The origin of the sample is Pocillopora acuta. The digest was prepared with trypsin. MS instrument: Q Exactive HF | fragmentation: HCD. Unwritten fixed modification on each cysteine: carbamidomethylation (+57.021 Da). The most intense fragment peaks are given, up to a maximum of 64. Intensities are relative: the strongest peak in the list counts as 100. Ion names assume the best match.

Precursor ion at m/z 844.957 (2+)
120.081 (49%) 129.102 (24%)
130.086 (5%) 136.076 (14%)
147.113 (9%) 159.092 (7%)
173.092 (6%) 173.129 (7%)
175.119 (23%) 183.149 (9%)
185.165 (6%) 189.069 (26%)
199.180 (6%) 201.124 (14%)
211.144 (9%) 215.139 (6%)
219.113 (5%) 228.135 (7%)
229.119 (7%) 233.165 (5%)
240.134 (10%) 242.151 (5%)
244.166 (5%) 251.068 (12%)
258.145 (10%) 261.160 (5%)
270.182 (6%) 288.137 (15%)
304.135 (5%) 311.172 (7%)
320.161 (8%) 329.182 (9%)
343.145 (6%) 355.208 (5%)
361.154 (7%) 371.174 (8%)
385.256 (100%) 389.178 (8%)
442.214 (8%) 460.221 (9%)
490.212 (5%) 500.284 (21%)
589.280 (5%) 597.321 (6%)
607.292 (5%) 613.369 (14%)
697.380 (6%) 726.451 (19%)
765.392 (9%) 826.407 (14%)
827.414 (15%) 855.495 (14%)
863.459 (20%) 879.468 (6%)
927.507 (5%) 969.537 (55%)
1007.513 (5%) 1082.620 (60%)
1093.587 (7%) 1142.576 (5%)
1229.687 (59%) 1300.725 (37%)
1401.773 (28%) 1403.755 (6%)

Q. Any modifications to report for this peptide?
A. The answer is no.

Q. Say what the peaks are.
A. y1 +R (175.119), y3 +PI (385.256), y4 +D (500.284), y5 +L (613.369), y6 +L (726.451), y7 +E (855.495), y8 +N (969.537), y9 +L (1082.620), y10 +F (1229.687), y11 +A (1300.725), y12 +T (1401.773), b2 +MG (189.069), b3 +V (288.137), b5 +TA (460.221), b6 +F (607.292), b4-H2O (371.174), b5-H2O (442.214), b6-H2O (589.280), internal TA (173.092), internal VT-CO (173.129), internal PI-CO (183.149), internal VT (201.124), internal PI (211.144), internal AF (219.113), internal LN (228.135), internal LD (229.119), internal FL-CO (233.165), internal GVT-H2O (240.134), internal GVT (258.145), internal FL (261.160), internal TAF (320.161), internal GVTA (329.182), immonium F (120.081)

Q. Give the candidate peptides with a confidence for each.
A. MGVTAFLNELLDPIR (prob. 99%)